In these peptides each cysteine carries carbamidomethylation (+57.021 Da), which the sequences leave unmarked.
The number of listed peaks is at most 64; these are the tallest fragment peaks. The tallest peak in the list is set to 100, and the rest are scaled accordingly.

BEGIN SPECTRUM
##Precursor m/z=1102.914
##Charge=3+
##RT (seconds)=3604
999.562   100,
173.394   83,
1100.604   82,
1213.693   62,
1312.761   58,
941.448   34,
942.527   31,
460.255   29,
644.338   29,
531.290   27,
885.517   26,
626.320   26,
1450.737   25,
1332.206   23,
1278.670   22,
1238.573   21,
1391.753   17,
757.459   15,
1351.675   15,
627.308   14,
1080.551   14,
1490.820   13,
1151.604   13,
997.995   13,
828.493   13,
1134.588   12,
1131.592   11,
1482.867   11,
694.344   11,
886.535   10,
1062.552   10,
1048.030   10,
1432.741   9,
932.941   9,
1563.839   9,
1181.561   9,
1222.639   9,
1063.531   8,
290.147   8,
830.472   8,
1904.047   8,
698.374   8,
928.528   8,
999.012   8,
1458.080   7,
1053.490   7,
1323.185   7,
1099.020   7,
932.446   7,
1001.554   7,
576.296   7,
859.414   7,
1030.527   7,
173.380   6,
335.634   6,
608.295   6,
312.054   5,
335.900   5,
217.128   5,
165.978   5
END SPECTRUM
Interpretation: VTLDNTPPELAADIMDQGIVLTGGGALLAGLDR
Probability correct: 99%
Backbone bonds with an ion: 17 of 32
Protein: Cell shape-determining protein MreB (mreB1, A0A0D8FY42)
Position in protein: 268-300
Annotation:
- 999.562: y(11)
- 1100.604: y(12)
- 1213.693: y(13)
- 1312.761: y(14)
- 942.527: y(10)
- 460.255: y(4)
- 644.338: b(6)
- 531.290: y(5)
- 885.517: y(9)
- 626.320: b(6)-H2O
- 1450.737: b(14)
- 1332.206: y(27)++
- 757.459: y(7)
- 627.308: b(6)-NH3
- 1080.551: b(10)
- 1151.604: b(11)
- 828.493: y(8)
- 1134.588: b(11)-NH3
- 1482.867: y(16)
- 1062.552: b(10)-H2O
- 1432.741: b(14)-H2O
- 1222.639: b(12)
- 1063.531: b(10)-NH3
- 290.147: y(2)
- 1323.185: y(27)-H2O++

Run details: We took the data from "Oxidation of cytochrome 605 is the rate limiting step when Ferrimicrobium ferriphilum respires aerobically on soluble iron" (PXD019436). The sample analysed here came from Ferrimicrobium acidiphilum DSM 19497. Conditions of this sample: run type: fraction series; strain: DSM 19497; material: cells; fraction: basic reverse phase fraction 02. The proteins underwent trypsin digestion. For these measurements the instrument was Orbitrap Fusion and fragmentation was done by HCD.